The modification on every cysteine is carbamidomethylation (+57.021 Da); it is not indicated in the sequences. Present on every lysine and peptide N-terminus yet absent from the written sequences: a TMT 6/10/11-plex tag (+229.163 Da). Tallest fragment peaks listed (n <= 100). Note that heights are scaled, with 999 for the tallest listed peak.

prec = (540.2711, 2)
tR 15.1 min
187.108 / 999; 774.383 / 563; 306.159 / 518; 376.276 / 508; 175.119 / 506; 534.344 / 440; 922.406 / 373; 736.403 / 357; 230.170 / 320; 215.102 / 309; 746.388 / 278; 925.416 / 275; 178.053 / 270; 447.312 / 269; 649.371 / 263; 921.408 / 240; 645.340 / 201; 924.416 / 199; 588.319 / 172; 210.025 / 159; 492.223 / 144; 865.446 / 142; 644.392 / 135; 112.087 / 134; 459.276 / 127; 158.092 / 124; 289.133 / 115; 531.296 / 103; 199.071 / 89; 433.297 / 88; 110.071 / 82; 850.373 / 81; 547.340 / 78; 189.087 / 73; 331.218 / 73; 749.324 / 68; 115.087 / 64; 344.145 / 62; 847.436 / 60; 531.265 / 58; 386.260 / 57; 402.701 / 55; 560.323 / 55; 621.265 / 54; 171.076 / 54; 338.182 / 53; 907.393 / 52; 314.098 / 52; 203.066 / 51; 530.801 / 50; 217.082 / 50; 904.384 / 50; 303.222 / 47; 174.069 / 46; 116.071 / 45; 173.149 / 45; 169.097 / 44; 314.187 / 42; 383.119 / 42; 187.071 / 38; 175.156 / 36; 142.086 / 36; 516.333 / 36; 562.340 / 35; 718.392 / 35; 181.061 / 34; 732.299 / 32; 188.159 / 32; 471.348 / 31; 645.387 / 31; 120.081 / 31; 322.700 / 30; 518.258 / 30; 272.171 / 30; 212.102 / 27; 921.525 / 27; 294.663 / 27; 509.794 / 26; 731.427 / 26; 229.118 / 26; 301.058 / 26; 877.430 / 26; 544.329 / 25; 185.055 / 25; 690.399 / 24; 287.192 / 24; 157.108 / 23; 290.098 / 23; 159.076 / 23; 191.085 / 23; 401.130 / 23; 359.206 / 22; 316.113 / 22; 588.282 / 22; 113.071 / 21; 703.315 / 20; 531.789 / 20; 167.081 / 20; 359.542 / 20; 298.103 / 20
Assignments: 175.119 y1 +R; 306.159 y2 +M; 492.223 y4 +GE; 621.265 y5 +E; 749.324 y6 +Q; 331.218 b1 +T; 459.276 b2 +Q; 588.319 b3 +E; 645.340 b4 +G; 774.383 b5 +E; 157.108 y1-H2O; 158.092 y1-NH3; 289.133 y2-NH3; 732.299 y6-NH3; 303.222 a1; 560.323 a3; 746.388 a5; 531.265 precursor-H2O^2; 298.103 internal EGE-H2O; 316.113 internal EGE; 112.087 imm R-NH3; 230.170 cleaved tag
Peptide call: TQEGEMR
Confidence in the match: confident
Mods: only the fixed ones
Mass error: -0.3 ppm
Backbone bonds with an ion: 6 of 6
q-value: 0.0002
Observed mass: 1078.528 Da
Order taken from the database: none

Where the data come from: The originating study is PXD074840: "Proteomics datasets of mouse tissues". Organism of origin: Mus musculus. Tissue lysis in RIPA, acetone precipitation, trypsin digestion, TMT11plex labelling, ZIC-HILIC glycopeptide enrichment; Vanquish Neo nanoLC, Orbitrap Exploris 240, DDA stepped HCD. Recorded for this sample: strain: C57BL/6N; sex: male and female mixed in TMT set. Proteins were subjected to digestion with trypsin. The fragmentation method was HCD, and the measurements were made on Orbitrap Exploris 240.